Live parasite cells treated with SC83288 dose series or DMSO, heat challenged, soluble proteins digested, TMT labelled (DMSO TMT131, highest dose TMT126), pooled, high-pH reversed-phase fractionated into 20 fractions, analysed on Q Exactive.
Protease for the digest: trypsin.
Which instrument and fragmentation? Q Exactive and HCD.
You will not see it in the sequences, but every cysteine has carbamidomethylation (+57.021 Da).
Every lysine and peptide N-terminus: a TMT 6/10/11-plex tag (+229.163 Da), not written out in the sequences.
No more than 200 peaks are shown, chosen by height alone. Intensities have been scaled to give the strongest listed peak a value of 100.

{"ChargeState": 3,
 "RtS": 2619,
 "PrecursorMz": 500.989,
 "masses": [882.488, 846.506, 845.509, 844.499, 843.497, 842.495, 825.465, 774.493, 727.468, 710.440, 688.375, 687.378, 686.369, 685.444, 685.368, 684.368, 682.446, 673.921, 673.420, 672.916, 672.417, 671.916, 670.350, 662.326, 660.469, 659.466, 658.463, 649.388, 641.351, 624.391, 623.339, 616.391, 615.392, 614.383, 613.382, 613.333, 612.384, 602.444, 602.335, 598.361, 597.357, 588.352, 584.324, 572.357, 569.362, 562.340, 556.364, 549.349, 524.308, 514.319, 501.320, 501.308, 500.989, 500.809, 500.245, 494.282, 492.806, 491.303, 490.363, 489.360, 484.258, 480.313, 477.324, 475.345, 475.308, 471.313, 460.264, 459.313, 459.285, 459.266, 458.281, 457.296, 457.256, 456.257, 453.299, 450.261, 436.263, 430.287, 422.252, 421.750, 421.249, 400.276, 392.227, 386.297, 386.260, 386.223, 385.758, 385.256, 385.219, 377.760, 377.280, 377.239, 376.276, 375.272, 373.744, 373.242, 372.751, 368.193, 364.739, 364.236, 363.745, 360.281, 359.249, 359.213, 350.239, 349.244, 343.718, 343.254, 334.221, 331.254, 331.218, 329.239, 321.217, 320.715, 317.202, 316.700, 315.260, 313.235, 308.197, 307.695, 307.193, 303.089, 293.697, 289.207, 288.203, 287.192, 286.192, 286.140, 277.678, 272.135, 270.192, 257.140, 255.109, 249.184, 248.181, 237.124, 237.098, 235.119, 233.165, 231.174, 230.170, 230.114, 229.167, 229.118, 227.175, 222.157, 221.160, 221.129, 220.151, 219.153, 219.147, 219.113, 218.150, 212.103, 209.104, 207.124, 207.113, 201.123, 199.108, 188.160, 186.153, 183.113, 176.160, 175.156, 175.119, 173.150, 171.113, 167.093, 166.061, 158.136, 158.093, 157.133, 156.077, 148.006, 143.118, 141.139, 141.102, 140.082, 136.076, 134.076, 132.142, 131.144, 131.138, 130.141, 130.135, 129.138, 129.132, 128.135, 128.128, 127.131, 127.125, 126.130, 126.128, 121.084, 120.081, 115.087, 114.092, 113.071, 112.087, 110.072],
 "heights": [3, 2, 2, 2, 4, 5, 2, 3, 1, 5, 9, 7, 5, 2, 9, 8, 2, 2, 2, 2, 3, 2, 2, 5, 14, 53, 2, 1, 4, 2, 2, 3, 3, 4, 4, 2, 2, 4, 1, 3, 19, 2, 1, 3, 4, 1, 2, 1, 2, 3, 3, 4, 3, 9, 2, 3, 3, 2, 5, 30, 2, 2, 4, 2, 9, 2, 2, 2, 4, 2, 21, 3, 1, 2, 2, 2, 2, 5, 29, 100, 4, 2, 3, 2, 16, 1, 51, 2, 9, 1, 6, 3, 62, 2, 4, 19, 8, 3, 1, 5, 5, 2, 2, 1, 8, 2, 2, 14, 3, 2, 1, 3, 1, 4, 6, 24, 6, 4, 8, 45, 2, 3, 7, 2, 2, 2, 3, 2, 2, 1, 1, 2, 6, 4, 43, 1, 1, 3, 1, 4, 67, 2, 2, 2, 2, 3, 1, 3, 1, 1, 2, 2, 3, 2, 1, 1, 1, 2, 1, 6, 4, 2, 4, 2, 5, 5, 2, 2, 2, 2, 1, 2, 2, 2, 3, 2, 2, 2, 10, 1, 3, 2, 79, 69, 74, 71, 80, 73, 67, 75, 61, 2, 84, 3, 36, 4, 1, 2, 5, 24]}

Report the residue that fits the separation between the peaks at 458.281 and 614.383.
The interval measures 156.102 and matches arginine (R), residue mass 156.101.

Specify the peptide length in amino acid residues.
Its length is 9 residues.

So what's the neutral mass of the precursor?
1499.945 Da = 3 × (m/z − 1.00728).

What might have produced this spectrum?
{"IDRLN[Deamidated]GIIK": 0.99}

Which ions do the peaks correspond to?
421.750 b5 2+, 126.128 reporter ion, 129.132 reporter ion, 131.138 reporter ion, 127.131 reporter ion, 130.135 reporter ion, 128.135 reporter ion, 129.138 reporter ion, 130.141 reporter ion, 128.128 reporter ion, 230.170 cleaved tag, 376.276 y1, 127.125 reporter ion, 659.466 y4, 307.695 b3 2+, 489.360 y2, 422.252 b5 2+ isotope, 458.281 b2, 597.357 b3-NH3, 660.469 y4 isotope, 343.254 b1, 385.219 int DRL, 308.197 b3 2+ isotope, 315.260 a1, 377.280 y1 isotope, 430.287 a2, 112.087 immonium R-NH3, 710.440 b4-NH3, 364.236 b4 2+, 842.495 b5, 490.363 y2 isotope, 843.497 b5 isotope, 614.383 b3, 231.174 cleaved tag isotope, 459.285 b2 isotope, 602.444 y3, 882.488 b6-NH3, 598.361 b3-NH3 isotope, 774.493 y5, 501.320 parent 3+ isotope, 132.142 reporter ion isotope, 615.392 b3 isotope, 500.989 parent 3+, 143.118 int GI-CO, 171.113 int GI, 825.465 b5-NH3, 131.144 reporter ion, 450.261 b6 2+, 201.123 int LN[Deamidated]-CO, 500.245 int DRLN[Deamidated], 227.175 int II, 844.499 b5 2nd isotope, 126.130 reporter ion, 229.118 int LN[Deamidated], 359.249 y1-NH3, 286.140 int LN[Deamidated]G, 272.135 int DR, 364.739 b4 2+ isotope, 270.192 int RL, 727.468 b4, 386.223 int DRL isotope

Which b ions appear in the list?
b1, b2, b3, b4, b5 and b6.

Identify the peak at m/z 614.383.
m/z 614.383 corresponds to b3, i.e. the first 3 residues (IDR), charge 1+.

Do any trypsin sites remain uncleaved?
Yes, 1; the enzyme did not cut after R3.

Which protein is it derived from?
26S proteasome regulatory subunit p55, putative (PF3D7_1017900, Q8IJM0), residues 404 to 412.